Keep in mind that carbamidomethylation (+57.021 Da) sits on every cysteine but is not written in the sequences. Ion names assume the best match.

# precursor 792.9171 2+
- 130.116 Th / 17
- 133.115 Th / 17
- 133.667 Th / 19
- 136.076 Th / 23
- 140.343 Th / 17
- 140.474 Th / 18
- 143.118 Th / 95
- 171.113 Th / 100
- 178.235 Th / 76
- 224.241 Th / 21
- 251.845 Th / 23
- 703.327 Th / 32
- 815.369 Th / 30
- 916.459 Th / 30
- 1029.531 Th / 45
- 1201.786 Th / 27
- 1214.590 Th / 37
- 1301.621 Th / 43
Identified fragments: 171.113: b2, 143.118: a2, 1029.531: y8, 1301.621: y11, 1214.590: y10, 703.327: y5, 916.459: y7, 136.076: Y immonium
Best match: AVLSNALNVYYTEK
Certainty: very likely
Alternative assignments: n/a
Calculated mass: 1583.8195 Da; Share of listed intensity explained: 60%; Backbone bonds with an ion: 6 of 13; Organism: Trichoplusia ni; Residues whose order the peaks leave open: A1-V2, N5-A6, N8-V9, Y10-K14

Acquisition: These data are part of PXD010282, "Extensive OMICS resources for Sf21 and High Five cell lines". The study covers Spodoptera frugiperda and Trichoplusia ni. Sample conditions: strain: High Five; material: cells; extract: tryptic peptides, high pH reversed-phase prefractionated; method: MaxQuant Andromeda peak list, HCD FTMS. Digestion of the proteins employed trypsin. These are deconvoluted peaks, so an ion of higher charge, the precursor included, can appear at its 1+ m/z.